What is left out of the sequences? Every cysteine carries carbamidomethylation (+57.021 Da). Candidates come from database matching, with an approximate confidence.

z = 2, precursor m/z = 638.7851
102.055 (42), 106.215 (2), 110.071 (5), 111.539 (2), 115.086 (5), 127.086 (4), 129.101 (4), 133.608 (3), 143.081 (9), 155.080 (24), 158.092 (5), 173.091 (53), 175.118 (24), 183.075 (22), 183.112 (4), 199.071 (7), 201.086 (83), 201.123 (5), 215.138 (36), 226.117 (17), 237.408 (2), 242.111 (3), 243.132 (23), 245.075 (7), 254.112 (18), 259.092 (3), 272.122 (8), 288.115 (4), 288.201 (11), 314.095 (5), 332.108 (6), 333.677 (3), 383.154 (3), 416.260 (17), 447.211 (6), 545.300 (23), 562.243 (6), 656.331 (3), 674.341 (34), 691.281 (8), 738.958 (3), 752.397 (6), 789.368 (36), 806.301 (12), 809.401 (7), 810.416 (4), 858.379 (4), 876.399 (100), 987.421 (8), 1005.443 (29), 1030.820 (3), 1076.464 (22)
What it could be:
1) EAAESDEEQIR [near certain, 99%]
Modified residues: none
Elemental formula: C50H81N15O24
Mass error: -1.8 ppm
Measured neutral mass: 1275.556 Da
Ions assigned: 876.399 -> y7 | 201.086 -> b2 | 173.091 -> a2 | 102.055 -> a1 | 789.368 -> y6 | 674.341 -> y5 | 1005.443 -> y8 | 175.118 -> y1 | 545.300 -> y4 | 183.075 -> b2-H2O | 254.112 -> b3-H2O | 416.260 -> y3 | 288.201 -> y2 | 143.081 -> internal AA | 272.122 -> b3 | 245.075 -> internal DE | 332.108 -> internal ESD | 314.095 -> internal ESD-H2O | 115.086 -> internal AA-CO | 158.092 -> y1-NH3 | 288.115 -> internal AES | 259.092 -> internal EE | 656.331 -> y5-H2O | 383.154 -> b4-H2O

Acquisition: Protease for the digest: trypsin. Analysis was carried out on Q Exactive. Where isotope peaks gave a fragment's charge, it was converted to its singly charged m/z.